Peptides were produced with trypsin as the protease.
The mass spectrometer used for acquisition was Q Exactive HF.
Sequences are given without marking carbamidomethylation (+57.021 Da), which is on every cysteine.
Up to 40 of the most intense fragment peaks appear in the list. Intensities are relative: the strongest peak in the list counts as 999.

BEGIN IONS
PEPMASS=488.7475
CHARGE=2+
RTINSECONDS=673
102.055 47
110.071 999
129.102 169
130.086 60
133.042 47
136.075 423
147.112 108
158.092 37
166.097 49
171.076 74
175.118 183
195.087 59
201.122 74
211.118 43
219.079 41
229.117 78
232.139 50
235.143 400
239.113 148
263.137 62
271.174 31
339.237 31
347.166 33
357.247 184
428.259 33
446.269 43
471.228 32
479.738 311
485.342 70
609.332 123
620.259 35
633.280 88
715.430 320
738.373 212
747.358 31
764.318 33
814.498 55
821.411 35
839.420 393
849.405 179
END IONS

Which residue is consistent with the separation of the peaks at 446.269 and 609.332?
Difference 163.063, in line with tyrosine (Y) (residue mass 163.063).

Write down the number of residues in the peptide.
The peptide has 8 residues.

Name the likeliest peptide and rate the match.
1. HTEYSALR (99%)

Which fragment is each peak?
175.118 y1+
446.269 y4+
609.332 y5+
738.373 y6+
839.420 y7+
239.113 b2+
158.092 y1-NH3+
271.174 y2-NH3+
428.259 y4-H2O+
821.411 y7-H2O+
211.118 a2+
479.738 parent-H2O++
102.055 immonium E
110.071 immonium H
136.075 immonium Y

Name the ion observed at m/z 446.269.
The peak at m/z 446.269 comes from y4+, that is, the last 4 residues (SALR), charge 1+.

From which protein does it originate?
4-hydroxyphenylpyruvate dioxygenase (LOC116288807, A0A6P8H8F0, Actinia tenebrosa), residues 893 to 900.

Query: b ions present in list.
b2.

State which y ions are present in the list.
y1, y4, y5, y6 and y7.